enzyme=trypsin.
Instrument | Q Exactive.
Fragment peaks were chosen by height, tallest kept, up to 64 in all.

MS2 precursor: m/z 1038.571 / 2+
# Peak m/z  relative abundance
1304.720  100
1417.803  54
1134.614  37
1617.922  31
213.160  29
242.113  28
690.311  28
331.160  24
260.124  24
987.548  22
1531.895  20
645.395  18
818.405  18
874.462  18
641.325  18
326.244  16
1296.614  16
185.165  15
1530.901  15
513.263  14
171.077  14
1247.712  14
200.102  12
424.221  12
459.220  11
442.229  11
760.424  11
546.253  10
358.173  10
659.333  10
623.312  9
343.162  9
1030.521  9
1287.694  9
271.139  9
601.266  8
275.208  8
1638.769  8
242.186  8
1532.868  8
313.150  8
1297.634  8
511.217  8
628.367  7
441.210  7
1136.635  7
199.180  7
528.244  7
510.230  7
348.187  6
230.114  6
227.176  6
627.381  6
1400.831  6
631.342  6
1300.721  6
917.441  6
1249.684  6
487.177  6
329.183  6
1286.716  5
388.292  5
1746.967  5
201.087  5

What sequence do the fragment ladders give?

Precursor m/z 1038.571, charge 2+, neutral mass 2075.127 Da.

The y-ion series, read from the C-terminus, with a start of 19.018 (water plus a proton):
y2 275.208: +256.190 = maybe K + K
y3 388.292: +113.084 = L/I
y5 645.395: +257.103 = a gap consistent with A + W, or E + Q
y6 760.424: +115.029 = D
y7 874.462: +114.038 = N
y8 987.548: +113.086 = L/I
y9 1134.614: +147.066 = F
y11 1304.720: +170.106 = a gap consistent with A + V, or G + L/I
y12 1417.803: +113.083 = L/I
y13 1530.901: +113.098 = L/I
y14 1617.922: +87.021 = S
Between the last y ion and the whole peptide (MH+): 458.21 = a gap, left open

The b series goes from the N-terminus, and its starting value is a proton (1.007):
b(n) 260.124: +259.117 = a gap consistent with C + R, or K + M, or M + Q
b(n) 331.160: +71.036 = A
b(n) 459.220: +128.060 = Q
b(n) 546.253: +87.033 = S
b(n) 659.333: +113.080 = L/I

Together the steps give (259.117 Da)AQSLL(170.106 Da)FLND(257.103 Da)L(256.190 Da), with each open stretch written as its mass. Any L could be I.

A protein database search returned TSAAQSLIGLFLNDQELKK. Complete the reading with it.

259.117 Da is TSA, whose residues add up to 259.117.
170.106 Da is GL, whose residues add up to 170.106.
257.103 Da is QE, whose residues add up to 257.101.
256.190 Da is KK, whose residues add up to 256.190.
Peptide mass: 2075.126 Da (calculated).

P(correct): 99%
Assigned peaks: {"1304.720": "y11", "1417.803": "y12", "1134.614": "y9", "1617.922": "y14", "242.113": "b3-H2O", "331.160": "b4", "260.124": "b3", "987.548": "y8", "1531.895": "y13 iso1", "645.395": "y5", "874.462": "y7", "641.325": "b7-H2O", "1530.901": "y13", "171.077": "b2-H2O", "200.102": "internal AQ", "459.220": "b5", "760.424": "y6", "546.253": "b6", "358.173": "internal SAAQ", "659.333": "b7", "343.162": "internal LND", "1287.694": "y11-NH3", "271.139": "internal AAQ", "275.208": "y2", "242.186": "internal LK", "313.150": "b4-H2O", "628.367": "y5-NH3", "441.210": "b5-H2O", "199.180": "internal LI-CO", "528.244": "b6-H2O", "230.114": "internal SAA", "227.176": "internal LI", "627.381": "y5-H2O", "631.342": "a7", "487.177": "internal NDQE", "329.183": "internal QSL", "1286.716": "y11-H2O", "388.292": "y3"}